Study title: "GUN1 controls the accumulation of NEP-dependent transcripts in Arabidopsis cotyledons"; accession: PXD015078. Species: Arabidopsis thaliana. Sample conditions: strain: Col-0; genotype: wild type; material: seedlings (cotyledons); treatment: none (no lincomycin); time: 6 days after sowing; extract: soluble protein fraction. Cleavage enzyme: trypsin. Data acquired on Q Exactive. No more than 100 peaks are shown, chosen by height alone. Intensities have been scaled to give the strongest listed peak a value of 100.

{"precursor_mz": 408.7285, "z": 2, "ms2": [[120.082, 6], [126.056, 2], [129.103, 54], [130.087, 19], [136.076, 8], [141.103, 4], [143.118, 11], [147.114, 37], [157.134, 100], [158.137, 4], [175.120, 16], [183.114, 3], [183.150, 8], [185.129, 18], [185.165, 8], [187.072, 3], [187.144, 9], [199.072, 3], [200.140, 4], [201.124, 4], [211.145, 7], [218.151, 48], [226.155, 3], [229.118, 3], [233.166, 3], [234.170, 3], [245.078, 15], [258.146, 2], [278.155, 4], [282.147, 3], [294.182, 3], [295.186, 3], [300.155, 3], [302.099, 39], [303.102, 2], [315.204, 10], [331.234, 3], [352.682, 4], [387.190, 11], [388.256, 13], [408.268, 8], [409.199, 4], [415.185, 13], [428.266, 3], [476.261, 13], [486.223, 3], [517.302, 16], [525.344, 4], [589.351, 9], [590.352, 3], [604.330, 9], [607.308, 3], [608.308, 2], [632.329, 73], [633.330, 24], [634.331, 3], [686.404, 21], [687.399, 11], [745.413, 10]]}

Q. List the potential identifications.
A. ALDEGIAK
Match confidence: confident

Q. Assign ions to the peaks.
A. 157.13 is a2, 632.33 is y6, 129.10 is y1-H2O, 218.15 is y2, 302.10 is internal DEG, 147.11 is y1, 633.33 is y6 isotope, 130.09 is y1-NH3, 185.13 is b2, 517.30 is y5, 245.08 is internal DE, 415.19 is internal LDEG, 388.26 is y4, 745.41 is y7, 200.14 is y2-H2O, 158.14 is a2 isotope, 201.12 is y2-NH3, 331.23 is y3, 486.22 is b5, 300.16 is b3, 229.12 is internal LD, 187.07 is internal EG, 634.33 is y6 2nd isotope, 282.15 is b3-H2O, 303.10 is internal DEG isotope

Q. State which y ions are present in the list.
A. y1, y2, y3, y4, y5, y6 and y7.

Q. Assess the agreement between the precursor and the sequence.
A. Compared with the calculated m/z (408.7267), the error amounts to +4.4 ppm.